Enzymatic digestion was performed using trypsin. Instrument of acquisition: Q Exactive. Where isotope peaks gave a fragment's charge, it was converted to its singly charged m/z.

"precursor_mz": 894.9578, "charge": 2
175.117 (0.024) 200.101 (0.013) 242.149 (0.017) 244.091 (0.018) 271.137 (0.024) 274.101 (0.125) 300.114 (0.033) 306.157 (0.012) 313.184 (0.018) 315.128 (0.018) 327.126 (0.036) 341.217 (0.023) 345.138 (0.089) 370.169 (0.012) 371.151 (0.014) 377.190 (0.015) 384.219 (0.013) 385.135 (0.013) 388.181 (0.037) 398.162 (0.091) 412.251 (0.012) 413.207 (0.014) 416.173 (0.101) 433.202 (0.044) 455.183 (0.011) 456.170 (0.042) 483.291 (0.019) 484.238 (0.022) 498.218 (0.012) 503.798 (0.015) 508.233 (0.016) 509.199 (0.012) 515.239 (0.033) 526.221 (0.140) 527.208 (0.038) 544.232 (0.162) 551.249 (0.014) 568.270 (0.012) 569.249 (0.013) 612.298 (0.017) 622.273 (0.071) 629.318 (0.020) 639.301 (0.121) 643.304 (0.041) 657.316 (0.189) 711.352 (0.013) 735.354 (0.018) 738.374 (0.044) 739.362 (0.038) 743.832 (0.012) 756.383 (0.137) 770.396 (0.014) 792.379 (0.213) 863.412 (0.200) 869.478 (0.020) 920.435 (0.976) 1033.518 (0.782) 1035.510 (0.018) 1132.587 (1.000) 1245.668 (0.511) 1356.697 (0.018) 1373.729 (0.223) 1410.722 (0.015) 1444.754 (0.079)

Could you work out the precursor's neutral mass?
Neutral mass: 1787.901 Da; formula: (m/z − 1.00728) × 2.

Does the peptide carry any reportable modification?
No, there is none to report.

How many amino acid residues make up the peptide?
The peptide has 18 residues.

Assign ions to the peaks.
175.12 y1 | 306.16 y2 | 377.19 y3 | 508.23 y4 | 622.27 y5 | 735.35 y6 | 792.38 y7 | 863.41 y8 | 920.44 y9 | 1033.52 y10 | 1132.59 y11 | 1245.67 y12 | 1373.73 y13 | 1444.75 y14 | 274.10 b3 | 345.14 b4 | 416.17 b5 | 544.23 b6 | 657.32 b7 | 756.38 b8 | 1356.70 y13-NH3 | 327.13 b4-H2O | 398.16 b5-H2O | 526.22 b6-H2O | 527.21 b6-NH3 | 639.30 b7-H2O | 738.37 b8-H2O | 739.36 b8-NH3 | 388.18 a5 | 629.32 a7 | 200.10 internal-AQ | 242.15 internal-QI | 244.09 internal-GDA | 271.14 internal-AAQ | 313.18 internal-AQI | 315.13 internal-GDAA | 341.22 internal-QIV | 384.22 internal-AAQI | 412.25 internal-AQIV

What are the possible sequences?
TGDAAQIVIGAGINMAMR
Confidence in the match: 99%

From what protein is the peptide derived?
Bifunctional ligase/repressor BirA (birA, P06709, Escherichia coli), residues 195 to 212.

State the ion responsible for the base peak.
The m/z 1132.587 peak is y11, meaning the last 11 residues (VIGAGINMAMR), charge 1+.

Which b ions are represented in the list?
b3, b4, b5, b6, b7 and b8.

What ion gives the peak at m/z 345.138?
m/z 345.138 is due to b4, that is, the first 4 residues (TGDA), charge 1+.